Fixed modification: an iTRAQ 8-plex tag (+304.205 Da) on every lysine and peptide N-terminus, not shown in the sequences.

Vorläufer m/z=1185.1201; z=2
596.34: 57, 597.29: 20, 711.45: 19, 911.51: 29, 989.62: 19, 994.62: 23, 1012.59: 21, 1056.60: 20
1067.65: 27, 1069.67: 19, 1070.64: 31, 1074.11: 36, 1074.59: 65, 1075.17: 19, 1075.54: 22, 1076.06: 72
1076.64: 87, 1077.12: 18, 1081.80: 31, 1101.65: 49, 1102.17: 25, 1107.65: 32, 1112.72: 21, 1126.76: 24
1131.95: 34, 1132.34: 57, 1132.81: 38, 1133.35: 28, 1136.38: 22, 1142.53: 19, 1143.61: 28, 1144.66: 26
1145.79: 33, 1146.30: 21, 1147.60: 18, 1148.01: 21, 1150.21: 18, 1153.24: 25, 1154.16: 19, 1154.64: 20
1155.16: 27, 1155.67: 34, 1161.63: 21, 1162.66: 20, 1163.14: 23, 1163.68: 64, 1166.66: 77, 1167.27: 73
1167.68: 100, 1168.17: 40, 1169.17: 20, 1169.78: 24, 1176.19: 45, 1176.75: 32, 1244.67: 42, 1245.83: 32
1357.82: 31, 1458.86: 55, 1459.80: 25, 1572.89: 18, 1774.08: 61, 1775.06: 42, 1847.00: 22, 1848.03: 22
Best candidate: SMSSTLTLTKDEYER 0.99
Monoisotopic mass: 2368.2405 Da
Matched intensity: 30%
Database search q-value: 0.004
Peptide ends: one end was not made by the enzyme
Peaks accounted for:
596.34,y4
597.29,y4 iso1
711.45,y5
911.51,b6
989.62,y14(2+)
994.62,b7-18
1012.59,b7
1107.65,b8-18
1126.76,y6-17
1143.61,y6
1176.19,prec-18(2+)
1244.67,y7
1245.83,y7 iso1
1357.82,y8
1458.86,y9
1459.80,y9 iso1
1774.08,b11
1775.06,b11 iso1
1847.00,y13
1848.03,y13 iso1

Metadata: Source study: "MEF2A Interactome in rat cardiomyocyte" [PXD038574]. Organism: Rattus norvegicus. The sample: strain: Sprague Dawley; material: primary neonatal cardiomyocytes; treatment: anti-Flag immunoprecipitation; medium: DMEM/F12 with 10% fetal bovine serum; mixed conditions: 3 Flag-MEF2A transfected and 3 non-transfected control IPs. Digestion of the proteins employed trypsin. The peptide ions were fragmented by CID; the mass spectrometer was Orbitrap Fusion. Low-resolution MS/MS; allow 0.5 m/z on fragment masses.